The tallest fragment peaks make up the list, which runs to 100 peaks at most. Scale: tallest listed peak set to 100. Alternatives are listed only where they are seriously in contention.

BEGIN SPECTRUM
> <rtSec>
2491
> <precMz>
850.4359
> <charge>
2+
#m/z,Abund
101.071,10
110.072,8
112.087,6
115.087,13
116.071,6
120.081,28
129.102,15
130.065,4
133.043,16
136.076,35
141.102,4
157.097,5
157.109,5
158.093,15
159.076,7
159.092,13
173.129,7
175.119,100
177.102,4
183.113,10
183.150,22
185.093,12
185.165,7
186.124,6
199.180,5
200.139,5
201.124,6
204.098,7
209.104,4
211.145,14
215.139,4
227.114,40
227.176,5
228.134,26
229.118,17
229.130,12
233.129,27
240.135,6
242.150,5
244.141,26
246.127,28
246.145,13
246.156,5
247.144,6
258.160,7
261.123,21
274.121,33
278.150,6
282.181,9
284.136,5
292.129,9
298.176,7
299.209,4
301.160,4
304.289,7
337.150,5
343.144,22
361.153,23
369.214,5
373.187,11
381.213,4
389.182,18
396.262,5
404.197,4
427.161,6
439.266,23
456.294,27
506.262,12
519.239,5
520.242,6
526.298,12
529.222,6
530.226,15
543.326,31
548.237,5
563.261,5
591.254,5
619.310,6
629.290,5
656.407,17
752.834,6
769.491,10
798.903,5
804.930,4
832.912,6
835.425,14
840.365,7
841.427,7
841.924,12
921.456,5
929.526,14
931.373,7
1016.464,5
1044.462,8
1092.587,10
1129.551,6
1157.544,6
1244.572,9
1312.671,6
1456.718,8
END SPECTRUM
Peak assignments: 175.119 y1 +R | 246.156 y2 +A | 456.294 y4 +PL | 543.326 y5 +S | 656.407 y6 +L | 769.491 y7 +L | 929.526 y8 +C(cam) | 1092.587 y9 +Y | 1312.671 y11 +GY | 1456.718 y13 +GS | 244.141 b2 +SR | 301.160 b3 +G | 931.373 b8 | 1044.462 b9 +L | 1157.544 b10 +L | 1244.572 b11 +S | 157.109 y1-18 | 158.093 y1-17 | 229.130 y2-17 | 439.266 y4-17 | 526.298 y5-17 | 227.114 b2-17 | 284.136 b3-17 | 591.254 b6-17 | 1016.464 a9 | 1129.551 a10 | 841.427 precursor-18^2 | 841.924 precursor-17^2 | 282.181 PLA internal | 298.176 LSP internal | 369.214 SPLA internal | 112.087 immonium R-17 | 133.043 immonium C(cam) | 136.076 immonium Y
Call: SRGSGYYC(cam)LLSPLAR - high, 99%
Elemental formula: C74H118N22O22S; Calculated mass: 1698.8512 Da; Precursor error: +3.6 ppm; Explained intensity: 44%; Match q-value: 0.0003; Measured neutral mass: 1698.857 Da; Order not shown by the fragments: S1-R2, G5-Y6, P12-L13

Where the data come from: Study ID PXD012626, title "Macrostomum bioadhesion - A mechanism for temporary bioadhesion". Origin (species): Macrostomum lignano. Conditions of this sample: strain: DV1. For digestion, trypsin was used. Spectra were acquired by HCD fragmentation; the instrument was Q Exactive.